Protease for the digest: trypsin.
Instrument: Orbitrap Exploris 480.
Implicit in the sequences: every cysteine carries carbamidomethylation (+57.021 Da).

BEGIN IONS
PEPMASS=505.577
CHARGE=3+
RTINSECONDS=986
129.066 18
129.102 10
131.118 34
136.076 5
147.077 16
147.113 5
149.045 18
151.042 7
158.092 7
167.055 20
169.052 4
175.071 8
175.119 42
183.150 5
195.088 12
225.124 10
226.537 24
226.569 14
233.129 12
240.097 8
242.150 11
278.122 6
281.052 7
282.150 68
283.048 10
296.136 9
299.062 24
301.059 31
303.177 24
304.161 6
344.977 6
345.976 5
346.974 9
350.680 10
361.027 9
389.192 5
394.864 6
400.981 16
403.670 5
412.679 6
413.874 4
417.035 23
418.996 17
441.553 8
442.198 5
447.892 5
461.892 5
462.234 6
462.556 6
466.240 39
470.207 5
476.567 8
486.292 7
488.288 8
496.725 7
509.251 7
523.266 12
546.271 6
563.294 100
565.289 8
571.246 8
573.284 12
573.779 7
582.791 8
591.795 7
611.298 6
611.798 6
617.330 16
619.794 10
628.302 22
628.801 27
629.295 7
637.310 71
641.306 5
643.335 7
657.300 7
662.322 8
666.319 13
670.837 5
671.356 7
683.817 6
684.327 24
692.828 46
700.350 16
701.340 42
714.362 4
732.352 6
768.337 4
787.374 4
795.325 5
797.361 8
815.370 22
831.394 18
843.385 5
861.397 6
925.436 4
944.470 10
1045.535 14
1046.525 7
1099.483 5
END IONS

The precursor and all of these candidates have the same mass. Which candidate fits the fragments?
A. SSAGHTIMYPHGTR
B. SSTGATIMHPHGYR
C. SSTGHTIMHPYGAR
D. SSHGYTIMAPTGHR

C, namely SSTGHTIMHPYGAR. Matched b and y ion counts: 4 for A, 4 for B, 15 for C and 4 for D.

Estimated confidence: 99%
Fragment ions: 175.12 -> y1; 303.18 -> y3; 466.24 -> y4; 563.29 -> y5; 282.15 -> y5++; 700.35 -> y6; 350.68 -> y6++; 831.39 -> y7; 944.47 -> y8; 523.27 -> y9++; 591.80 -> y10++; 413.87 -> y11+++; 476.57 -> y13+++; 175.07 -> b2; 571.25 -> b6; 684.33 -> b7; 815.37 -> b8; 158.09 -> y1-NH3; 546.27 -> y5-NH3; 582.79 -> y10-H2O++; 611.30 -> y11-H2O++; 611.80 -> y11-NH3++; 662.32 -> y12-NH3++; 666.32 -> b7-H2O; 797.36 -> b8-H2O; 147.08 -> a2; 787.37 -> a8; 296.14 -> int TGH; 136.08 -> imm(Y)